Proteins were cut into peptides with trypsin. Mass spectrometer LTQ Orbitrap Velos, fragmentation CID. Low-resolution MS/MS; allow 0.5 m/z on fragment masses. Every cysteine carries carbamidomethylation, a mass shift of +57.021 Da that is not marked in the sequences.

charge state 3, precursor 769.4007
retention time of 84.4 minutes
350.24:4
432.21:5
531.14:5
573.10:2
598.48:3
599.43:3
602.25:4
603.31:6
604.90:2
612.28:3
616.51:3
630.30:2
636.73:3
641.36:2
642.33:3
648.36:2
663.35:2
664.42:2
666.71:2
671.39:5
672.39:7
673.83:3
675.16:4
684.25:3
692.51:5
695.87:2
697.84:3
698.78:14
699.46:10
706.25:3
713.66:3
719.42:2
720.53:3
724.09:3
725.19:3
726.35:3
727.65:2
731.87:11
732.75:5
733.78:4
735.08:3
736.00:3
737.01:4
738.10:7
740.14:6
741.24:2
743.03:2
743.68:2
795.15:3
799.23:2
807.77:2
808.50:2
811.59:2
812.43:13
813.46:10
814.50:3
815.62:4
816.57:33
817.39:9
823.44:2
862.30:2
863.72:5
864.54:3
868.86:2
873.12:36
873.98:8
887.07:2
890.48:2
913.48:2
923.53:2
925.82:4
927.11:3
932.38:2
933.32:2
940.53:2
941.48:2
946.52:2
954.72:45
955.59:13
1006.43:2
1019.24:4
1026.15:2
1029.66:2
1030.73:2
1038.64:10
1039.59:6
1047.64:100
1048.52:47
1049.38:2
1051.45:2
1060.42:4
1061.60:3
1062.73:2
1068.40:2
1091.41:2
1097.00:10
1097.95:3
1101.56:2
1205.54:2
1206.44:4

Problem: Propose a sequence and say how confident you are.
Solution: IVGEYLTGMHHQQPIAVGGYK(+8)
Probability correct: 0.99

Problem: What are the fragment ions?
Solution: 432.21 y4, 602.25 y6, 698.78 y19+++, 731.87 y20+++, 812.43 y8, 816.57 y15++, 873.12 y16++, 940.53 y9, 954.72 y17++, 1038.64 y19-H2O++, 1047.64 y19++, 1097.00 y20++, 1101.56 b10

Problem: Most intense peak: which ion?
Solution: Identity of m/z 1047.64: y19++ - the last 19 residues (GEYLTGMHHQQPIAVGGYK), charge 2+.